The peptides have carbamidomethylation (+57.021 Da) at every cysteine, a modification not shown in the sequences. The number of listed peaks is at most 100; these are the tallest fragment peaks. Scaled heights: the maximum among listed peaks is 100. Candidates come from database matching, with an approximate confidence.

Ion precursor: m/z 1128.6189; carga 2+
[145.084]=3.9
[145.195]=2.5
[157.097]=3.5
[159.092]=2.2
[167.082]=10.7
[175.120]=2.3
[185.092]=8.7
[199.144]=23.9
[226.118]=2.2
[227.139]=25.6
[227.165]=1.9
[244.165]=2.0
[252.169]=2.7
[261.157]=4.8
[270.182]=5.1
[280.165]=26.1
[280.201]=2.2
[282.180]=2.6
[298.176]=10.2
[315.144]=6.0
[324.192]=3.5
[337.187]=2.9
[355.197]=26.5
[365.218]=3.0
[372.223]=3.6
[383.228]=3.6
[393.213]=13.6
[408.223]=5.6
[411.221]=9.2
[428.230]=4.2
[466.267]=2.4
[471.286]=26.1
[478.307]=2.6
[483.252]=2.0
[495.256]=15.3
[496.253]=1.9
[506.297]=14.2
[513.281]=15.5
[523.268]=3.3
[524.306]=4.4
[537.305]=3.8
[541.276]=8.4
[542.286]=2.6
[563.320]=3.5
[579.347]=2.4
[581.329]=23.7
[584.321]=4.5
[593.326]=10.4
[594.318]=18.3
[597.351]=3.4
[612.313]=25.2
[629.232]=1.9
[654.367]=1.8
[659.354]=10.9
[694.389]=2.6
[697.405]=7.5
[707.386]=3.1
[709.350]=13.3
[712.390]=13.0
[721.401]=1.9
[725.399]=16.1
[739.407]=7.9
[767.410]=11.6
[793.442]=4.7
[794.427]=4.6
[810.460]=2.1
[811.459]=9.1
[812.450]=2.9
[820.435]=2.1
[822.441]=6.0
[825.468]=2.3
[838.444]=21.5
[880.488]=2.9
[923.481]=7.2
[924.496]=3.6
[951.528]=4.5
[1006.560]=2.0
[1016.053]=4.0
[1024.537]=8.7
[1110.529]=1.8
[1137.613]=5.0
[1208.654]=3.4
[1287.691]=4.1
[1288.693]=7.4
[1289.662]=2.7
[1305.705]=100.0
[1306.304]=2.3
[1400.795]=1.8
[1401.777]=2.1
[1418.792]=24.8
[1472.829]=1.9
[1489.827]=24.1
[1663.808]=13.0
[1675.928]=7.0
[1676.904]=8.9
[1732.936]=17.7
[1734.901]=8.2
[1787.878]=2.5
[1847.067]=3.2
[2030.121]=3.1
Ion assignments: 261.157: y2 | 408.223: y3 | 495.256: y4 | 594.318: y5 | 709.350: y6 | 822.441: y7 | 923.481: y8 | 1024.537: y9 | 1137.613: y10 | 1208.654: y11 | 1305.705: y12 | 1418.792: y13 | 1489.827: y14 | 1675.928: y15 | 1732.936: y16 | 2030.121: y19 | 227.139: b2 | 324.192: b3 | 411.221: b4 | 524.306: b5 | 581.329: b6 | 767.410: b7 | 838.444: b8 | 951.528: b9 | 1287.691: y12-H2O | 1288.693: y12-NH3 | 1400.795: y13-H2O | 1401.777: y13-NH3 | 1006.560: y19-H2O++ | 393.213: b4-H2O | 506.297: b5-H2O | 563.320: b6-H2O | 820.435: b8-H2O | 199.144: a2 | 383.228: a4 | 157.097: int. PS-CO | 167.082: int. PS-H2O | 185.092: int. PS | 280.165: int. LPS-H2O | 282.180: int. ALP | 298.176: int. LPS | 315.144: int. GWA | 355.197: int. PSLG | 428.230: int. LGWA | 541.276: int. PSLGW | 612.313: int. PSLGWA | 159.092: imm. W
First choice: [Delta:H(2)C(2)]-SLPSLGWALPALTTLDVSFNK
Confidence: 85%
Next best: n/a
Calculated mass: 2255.2202 Da; Precursor error: +1.4 ppm; Share of listed intensity explained: 69%; Bond coverage: 18 of 20; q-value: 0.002; Organism: Mus musculus; Measured neutral mass: 2255.223 Da

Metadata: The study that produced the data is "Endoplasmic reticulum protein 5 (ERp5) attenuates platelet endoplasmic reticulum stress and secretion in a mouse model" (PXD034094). This one is from Mus musculus. Sample details: genotype: wild type; material: platelet releasate; treatment: thrombin 0.5 U/ml; time: 5 min; sex: male. Enzyme: trypsin. Fragmentation by HCD; spectra measured on Q Exactive HF.